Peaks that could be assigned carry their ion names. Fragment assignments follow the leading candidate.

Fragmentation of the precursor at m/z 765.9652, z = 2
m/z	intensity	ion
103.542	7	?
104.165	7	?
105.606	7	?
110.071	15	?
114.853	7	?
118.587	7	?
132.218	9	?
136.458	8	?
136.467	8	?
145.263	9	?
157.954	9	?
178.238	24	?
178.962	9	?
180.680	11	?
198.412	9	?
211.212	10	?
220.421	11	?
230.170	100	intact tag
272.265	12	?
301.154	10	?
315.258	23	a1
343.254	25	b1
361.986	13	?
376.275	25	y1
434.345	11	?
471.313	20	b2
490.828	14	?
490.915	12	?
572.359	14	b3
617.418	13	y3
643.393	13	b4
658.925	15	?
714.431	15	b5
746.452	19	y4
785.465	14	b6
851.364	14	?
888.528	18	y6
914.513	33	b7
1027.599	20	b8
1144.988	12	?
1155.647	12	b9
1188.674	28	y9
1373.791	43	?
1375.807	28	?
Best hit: (+229.16)-IQTAAAELQK(+229.16)
Confidence: very high
Bonds covered: 9 of 9; Taxon: Felis catus; Measured neutral mass: 1529.916 Da; Residues whose order the peaks leave open: none

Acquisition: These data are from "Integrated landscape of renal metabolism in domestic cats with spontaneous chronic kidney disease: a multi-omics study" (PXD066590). Material from Felis catus was analysed. Recorded for this sample: material: kidney cortex. Enzymatic digestion was performed using trypsin. Data were collected on Orbitrap Fusion Lumos.